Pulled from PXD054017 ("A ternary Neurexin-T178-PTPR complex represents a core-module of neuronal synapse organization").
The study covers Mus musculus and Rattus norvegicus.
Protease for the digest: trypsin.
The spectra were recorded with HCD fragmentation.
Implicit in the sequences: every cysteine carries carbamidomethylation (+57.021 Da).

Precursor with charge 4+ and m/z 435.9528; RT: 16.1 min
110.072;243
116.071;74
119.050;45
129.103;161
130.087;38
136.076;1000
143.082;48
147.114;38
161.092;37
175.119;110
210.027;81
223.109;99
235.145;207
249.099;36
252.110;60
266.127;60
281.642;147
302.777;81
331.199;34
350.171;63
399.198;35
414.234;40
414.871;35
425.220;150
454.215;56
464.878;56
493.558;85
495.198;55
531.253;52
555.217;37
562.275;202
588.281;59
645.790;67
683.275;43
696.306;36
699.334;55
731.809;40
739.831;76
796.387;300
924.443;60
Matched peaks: 136.076 -> immonium Y; 796.387 -> y6; 110.072 -> immonium H; 235.145 -> a2; 562.275 -> y4; 425.220 -> y3; 281.642 -> y4++; 175.119 -> y1; 493.558 -> y12+++; 739.831 -> y12++; 645.790 -> y10++; 350.171 -> b3; 252.110 -> int NH; 266.127 -> int HQ; 924.443 -> y7; 588.281 -> y9++; 454.215 -> y7-NH3++; 699.334 -> y5; 495.198 -> int DNHQ; 531.253 -> y8++; 731.809 -> b12-NH3++; 696.306 -> y11++
Interpretation: VYSTDNHQPHHYSR
Confidence: 99%
Alternative assignments: none close
Calculated monoisotopic mass: 1739.7764 Da; Mass error: +3.2 ppm; Intensity explained: 76%; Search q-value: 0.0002; Neutral mass: 1739.782 Da